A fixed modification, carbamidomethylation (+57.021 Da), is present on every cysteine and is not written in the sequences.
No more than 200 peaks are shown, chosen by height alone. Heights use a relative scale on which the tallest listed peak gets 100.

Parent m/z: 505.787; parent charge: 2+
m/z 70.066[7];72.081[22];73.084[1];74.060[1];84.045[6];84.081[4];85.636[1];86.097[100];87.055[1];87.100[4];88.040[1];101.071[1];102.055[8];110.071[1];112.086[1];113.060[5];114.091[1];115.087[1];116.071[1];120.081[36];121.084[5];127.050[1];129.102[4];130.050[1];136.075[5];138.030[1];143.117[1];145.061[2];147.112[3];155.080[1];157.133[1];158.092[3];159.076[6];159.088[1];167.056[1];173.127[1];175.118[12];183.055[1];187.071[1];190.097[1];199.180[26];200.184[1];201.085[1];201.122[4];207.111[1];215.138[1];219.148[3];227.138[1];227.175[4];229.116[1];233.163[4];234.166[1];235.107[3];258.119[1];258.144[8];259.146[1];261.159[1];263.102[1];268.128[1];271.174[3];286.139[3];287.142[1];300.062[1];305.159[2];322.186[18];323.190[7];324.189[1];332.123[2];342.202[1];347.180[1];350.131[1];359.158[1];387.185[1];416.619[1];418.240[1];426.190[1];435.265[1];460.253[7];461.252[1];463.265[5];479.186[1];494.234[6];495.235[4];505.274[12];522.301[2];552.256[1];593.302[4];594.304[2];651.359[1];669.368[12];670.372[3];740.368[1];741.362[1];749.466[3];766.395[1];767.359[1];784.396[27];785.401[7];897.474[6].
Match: IIDFSFLR, 98%
Calculated mass: 1009.5597 Da | Share of listed intensity explained: 59% | Source protein: RAVE complex protein Rav1 C-terminal domain-containing protein (PHATRDRAFT_49814, B7GBJ7) | Protein's organism: Phaeodactylum tricornutum | Residues the ladder does not order: F6-L7
Matched peaks:
175.118	y1
435.265	y3
522.301	y4
669.368	y5
784.396	y6
897.474	y7
227.175	b2
342.202	b3
158.092	y1-NH3
271.174	y2-NH3
418.240	y3-NH3
651.359	y5-H2O
766.395	y6-H2O
767.359	y6-NH3
324.189	b3-H2O
199.180	a2
201.122	int ID-CO
207.111	int FS-CO
229.116	int ID
233.163	int FL-CO
235.107	int FS
261.159	int FL
263.102	int DF
332.123	int DFS-H2O
350.131	int DFS
86.097	imm(L/I)
88.040	imm(D)
112.086	imm(R-NH3)
120.081	imm(F)
87.100	imm(L/I) 13C
121.084	imm(F) 13C
200.184	a2 13C
234.166	int FL-CO 13C
670.372	y5 13C
785.401	y6 13C

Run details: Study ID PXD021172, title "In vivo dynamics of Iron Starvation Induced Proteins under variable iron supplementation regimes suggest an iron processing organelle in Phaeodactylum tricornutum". Organism(s): Phaeodactylum tricornutum. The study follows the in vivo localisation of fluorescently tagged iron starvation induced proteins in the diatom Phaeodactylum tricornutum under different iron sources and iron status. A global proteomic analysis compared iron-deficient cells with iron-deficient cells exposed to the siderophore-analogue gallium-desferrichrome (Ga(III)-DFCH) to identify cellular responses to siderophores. Recorded for this sample: material: cells. Proteolytic enzyme: trypsin. Which instrument? Q Exactive Plus.